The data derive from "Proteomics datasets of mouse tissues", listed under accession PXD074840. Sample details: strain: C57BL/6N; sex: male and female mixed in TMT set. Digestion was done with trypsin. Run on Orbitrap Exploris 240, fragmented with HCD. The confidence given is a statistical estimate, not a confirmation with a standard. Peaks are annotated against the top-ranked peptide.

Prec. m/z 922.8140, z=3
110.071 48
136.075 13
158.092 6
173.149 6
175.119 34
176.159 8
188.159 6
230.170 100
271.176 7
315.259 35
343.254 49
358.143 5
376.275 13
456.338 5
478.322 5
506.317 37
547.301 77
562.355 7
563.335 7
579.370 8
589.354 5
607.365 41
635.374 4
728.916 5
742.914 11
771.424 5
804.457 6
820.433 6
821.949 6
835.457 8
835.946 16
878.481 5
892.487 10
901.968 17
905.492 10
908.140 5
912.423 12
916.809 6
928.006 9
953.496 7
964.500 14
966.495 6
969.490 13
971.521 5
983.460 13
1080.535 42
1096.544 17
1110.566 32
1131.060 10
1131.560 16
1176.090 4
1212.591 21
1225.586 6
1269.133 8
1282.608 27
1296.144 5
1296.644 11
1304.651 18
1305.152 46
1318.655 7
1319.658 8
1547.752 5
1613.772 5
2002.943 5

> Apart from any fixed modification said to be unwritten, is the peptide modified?
Yes, namely a TMT 6/10/11-plex tag on the N-terminus and a TMT 6/10/11-plex tag on K8.

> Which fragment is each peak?
imm(Y) (136.08), y1-NH3 (158.09), y1 (175.12), whole tag (230.17), y2-NH3 (271.18), a1 (315.26), b1 (343.25), internal-PME (358.14), a2 (478.32), b2 (506.32), y4 (547.30), a3 (579.37), b3-H2O (589.35), b3 (607.37), b8^2 (742.91), b9^2 (771.42), y12^2 (820.43), b5 (835.46), b10^2 (835.95), b11^2 (892.49), y13^2 (901.97), y7 (912.42), p-H2O^3 (916.81), b12^2 (928.01), b6 (964.50), y14^2 (966.50), b13^2 (971.52), y8 (983.46), y16^2 (1080.54), y9 (1096.54), b15^2 (1110.57), y17^2 (1131.06), y17^2 isotope (1131.56), b16^2 (1176.09), y18^2 (1212.59), y10 (1225.59), y11 (1282.61)

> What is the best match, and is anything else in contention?
(tmt)-IYTPMEYK(tmt)GELASYDMQLR
Estimated confidence: almost certain